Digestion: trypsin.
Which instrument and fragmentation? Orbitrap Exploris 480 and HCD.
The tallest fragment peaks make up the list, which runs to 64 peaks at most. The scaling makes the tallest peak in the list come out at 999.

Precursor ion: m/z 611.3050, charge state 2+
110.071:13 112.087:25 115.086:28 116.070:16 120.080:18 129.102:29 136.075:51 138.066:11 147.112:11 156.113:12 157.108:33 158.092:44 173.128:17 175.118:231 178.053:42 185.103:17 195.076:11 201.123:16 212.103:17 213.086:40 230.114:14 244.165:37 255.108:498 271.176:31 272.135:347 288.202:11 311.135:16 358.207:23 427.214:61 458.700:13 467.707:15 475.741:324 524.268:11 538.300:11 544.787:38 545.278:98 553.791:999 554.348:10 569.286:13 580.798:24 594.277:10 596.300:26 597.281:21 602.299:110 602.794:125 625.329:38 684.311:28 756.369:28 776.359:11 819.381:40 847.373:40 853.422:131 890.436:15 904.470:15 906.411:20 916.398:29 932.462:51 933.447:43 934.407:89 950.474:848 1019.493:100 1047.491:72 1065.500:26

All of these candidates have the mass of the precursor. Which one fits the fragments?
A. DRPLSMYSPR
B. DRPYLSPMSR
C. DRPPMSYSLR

Answer: C

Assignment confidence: 0.99
Fragment ions:
imm R-NH3 112.087
imm Y 136.075
y1-H2O 157.108
y1-NH3 158.092
int(SL-CO) 173.128
y1 175.118
int(SL) 201.123
b2-NH3 255.108
y2-NH3 271.176
b2 272.135
y2 288.202
y3-NH3 358.207
y7²⁺ 427.214
b8-H2O²⁺ 458.700
b8²⁺ 467.707
y8²⁺ 475.741
y4 538.300
y9-H2O²⁺ 544.787
y9-NH3²⁺ 545.278
y9²⁺ 553.791
a5 569.286
b5 597.281
precursor-H2O²⁺ 602.299
precursor-NH3²⁺ 602.794
y5 625.329
b6 684.311
y6 756.369
a7 819.381
b7 847.373
y7 853.422
a8 906.411
b8-H2O 916.398
y8-H2O 932.462
y8-NH3 933.447
b8 934.407
y8 950.474
a9 1019.493
b9 1047.491